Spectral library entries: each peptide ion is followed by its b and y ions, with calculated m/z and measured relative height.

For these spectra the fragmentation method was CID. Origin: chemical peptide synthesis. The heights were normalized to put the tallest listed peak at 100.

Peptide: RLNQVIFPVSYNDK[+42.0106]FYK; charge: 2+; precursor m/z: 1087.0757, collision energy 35
310.1761 = 3 <y2>
384.2354 = 2 <b3>
457.2445 = 8 <y3>
484.7874 = 1 <b8 2+>
512.2939 = 5 <b4>
611.3624 = 12 <b5>
627.3501 = 31 <y4>
716.3908 = 1 <b12 2+>
724.4464 = 48 <b6>
725.3561 = 9 <y11 2+>
742.3770 = 6 <y5>
856.4199 = 10 <y6>
858.9570 = 3 <b14 2+>
871.5148 = 100 <b7>
932.4912 = 3 <b15 2+>
952.4831 = 3 <y15 2+>
968.5676 = 4 <b8>
1014.0229 = 4 <b16 2+>
1019.4833 = 11 <y7>
1067.6360 = 38 <b9>
1106.5153 = 24 <y8>
1154.6681 = 11 <b10>
1205.5837 = 2 <y9>
1302.6365 = 81 <y10>
1317.7313 = 13 <b11>
1431.7743 = 15 <b12>
1449.7048 = 44 <y11>
1546.8013 = 58 <b13>
1562.7889 = 9 <y12>
1661.8574 = 3 <y13>
1716.9067 = 18 <b14>
1863.9752 = 17 <b15>

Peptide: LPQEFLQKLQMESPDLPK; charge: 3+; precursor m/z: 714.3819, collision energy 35
244.1656 = 23 <y2>
339.2027 = 9 <b3>
357.2496 = 29 <y3>
458.7259 = 6 <y8 2+>
468.2453 = 14 <b4>
472.2766 = 3 <y4>
492.7793 = 6 <b8 2+>
522.7551 = 14 <y9 2+>
549.3213 = 11 <b9 2+>
569.3293 = 34 <y5>
579.2972 = 11 <y10 2+>
613.3506 = 46 <b10 2+>
615.3137 = 34 <b5>
643.3447 = 49 <y11 2+>
656.3614 = 46 <y6>
678.8708 = 29 <b11 2+>
707.3740 = 6 <y12 2+>
728.3978 = 20 <b6>
743.3922 = 31 <b12 2+>
763.9160 = 46 <y13 2+>
785.4039 = 54 <y7>
786.9081 = 9 <b13 2+>
835.4346 = 6 <b14 2+>
837.4502 = 80 <y14 2+>
856.4564 = 34 <b7>
892.9480 = 34 <b15 2+>
901.9715 = 74 <y15 2+>
916.4445 = 100 <y8>
949.4901 = 46 <b16 2+>
966.0008 = 89 <y16 2+>
984.5513 = 17 <b8>
998.0164 = 9 <b17 2+>
1014.5272 = 14 <y17 2+>
1044.5031 = 46 <y9>
1097.6354 = 17 <b9>
1157.5870 = 17 <y10>
1225.6940 = 9 <b10>

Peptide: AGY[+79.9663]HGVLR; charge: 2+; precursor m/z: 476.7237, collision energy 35
175.1190 = 26 <y1>
283.5916 = 1 <b5 2+>
288.2030 = 37 <y2>
291.1795 = 26 <y5 2+>
372.0955 = 40 <b3>
387.2714 = 15 <y3>
389.6678 = 3 <b7 2+>
412.6944 = 69 <y6 2+>
441.2051 = 76 <y7 2+>
444.2929 = 100 <y4>
509.1544 = 27 <b4>
566.1759 = 13 <b5>
581.3518 = 72 <y5>
665.2443 = 35 <b6>
778.3284 = 49 <b7>
824.3815 = 8 <y6>
881.4030 = 2 <y7>

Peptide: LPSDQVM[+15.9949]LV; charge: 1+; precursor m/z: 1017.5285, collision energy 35
378.2057 = 6 <y3>
413.2031 = 7 <b4>
477.2741 = 3 <y4>
541.2617 = 25 <b5>
605.3327 = 11 <y5>
640.3301 = 65 <b6>
720.3597 = 3 <y6>
787.3655 = 59 <b7>
807.3917 = 4 <y7>
900.4495 = 100 <b8>
904.4445 = 21 <y8>

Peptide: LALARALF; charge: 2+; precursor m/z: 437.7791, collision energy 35
166.0863 = 59 <y1>
185.1284 = 39 <b2>
253.6579 = 8 <y4 2+>
279.1703 = 4 <y2>
298.2125 = 13 <b3>
298.6976 = 2 <b6 2+>
345.7185 = 32 <y6 2+>
350.2074 = 2 <y3>
355.2396 = 37 <b7 2+>
369.2496 = 5 <b4>
381.2371 = 3 <y7 2+>
506.3085 = 11 <y4>
525.3508 = 7 <b5>
577.3456 = 32 <y5>
596.3879 = 10 <b6>
690.4297 = 100 <y6>
709.4719 = 76 <b7>
761.4669 = 10 <y7>

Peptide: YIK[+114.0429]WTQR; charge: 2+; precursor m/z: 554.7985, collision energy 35
175.1190 = 4 <y1>
277.1547 = 19 <b2>
303.1775 = 11 <y2>
404.2252 = 25 <y3>
416.7249 = 100 <y5 2+>
473.2669 = 20 <y6 2+>
519.2925 = 51 <b3>
590.3045 = 90 <y4>
705.3719 = 9 <b4>
806.4196 = 6 <b5>
832.4424 = 99 <y5>
934.4781 = 7 <b6>
945.5265 = 1 <y6>

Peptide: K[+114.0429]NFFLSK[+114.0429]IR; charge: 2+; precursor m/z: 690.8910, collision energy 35
288.2030 = 14 <y2>
357.1881 = 15 <b2>
439.2664 = 1 <y6 2+>
504.2565 = 29 <b3>
530.3409 = 29 <y3>
569.8220 = 4 <y8 2+>
603.8351 = 3 <b8 2+>
617.3729 = 100 <y4>
651.3250 = 30 <b4>
730.4570 = 81 <y5>
764.4090 = 38 <b5>
851.4410 = 9 <b6>
877.5254 = 81 <y6>
1024.5939 = 92 <y7>
1093.5789 = 11 <b7>
1138.6367 = 12 <y8>
1206.6630 = 20 <b8>

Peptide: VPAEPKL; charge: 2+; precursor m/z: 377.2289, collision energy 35
132.1019 = 3 <y1>
197.1284 = 6 <b2>
311.6816 = 2 <b6 2+>
327.6947 = 100 <y6 2+>
357.2496 = 11 <y3>
397.2082 = 5 <b4>
557.3293 = 18 <y5>
622.3559 = 5 <b6>
654.3821 = 11 <y6>

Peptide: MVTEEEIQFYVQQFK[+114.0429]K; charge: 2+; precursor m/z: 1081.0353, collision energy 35
332.1638 = 2 <b3>
389.2507 = 14 <y2>
461.2065 = 4 <b4>
536.3191 = 24 <y3>
590.2490 = 6 <b5>
664.3777 = 20 <y4>
665.3511 = 6 <y9 2+>
719.2916 = 22 <b6>
721.8932 = 1 <y10 2+>
786.4145 = 4 <y11 2+>
792.4363 = 49 <y5>
832.3757 = 26 <b7>
850.9358 = 4 <y12 2+>
891.5047 = 65 <y6>
915.4570 = 9 <y13 2+>
960.4343 = 16 <b8>
965.9809 = 30 <y14 2+>
1007.9826 = 5 <b15 2+>
1015.5151 = 4 <y15 2+>
1054.5680 = 88 <y7>
1107.5027 = 25 <b9>
1201.6365 = 100 <y8>
1270.5660 = 25 <b10>
1329.6949 = 97 <y9>
1369.6344 = 26 <b11>
1442.7791 = 41 <y10>
1497.6930 = 6 <b12>
1571.8217 = 23 <y11>
1625.7516 = 7 <b13>
1700.8643 = 8 <y12>
1772.8199 = 9 <b14>
1829.9069 = 2 <y13>
1930.9545 = 1 <y14>

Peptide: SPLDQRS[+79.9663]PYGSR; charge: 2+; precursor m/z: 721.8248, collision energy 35
262.1510 = 5 <y2>
298.1761 = 2 <b3>
319.1725 = 10 <y3>
349.1850 = 3 <b6 2+>
413.2031 = 19 <b4>
451.6976 = 3 <y7 2+>
482.2358 = 4 <y4>
515.7269 = 12 <y8 2+>
541.2617 = 2 <b5>
573.2404 = 34 <y9 2+>
579.2885 = 100 <y5>
591.2530 = 2 <b10 2+>
629.7824 = 72 <y10 2+>
678.3088 = 12 <y11 2+>
697.3628 = 9 <b6>
746.2869 = 2 <y6>
864.3611 = 9 <b7>
902.3880 = 3 <y7>
1030.4465 = 14 <y8>
1124.4772 = 10 <b9>
1145.4735 = 6 <y9>
1181.4987 = 4 <b10>
1268.5308 = 4 <b11>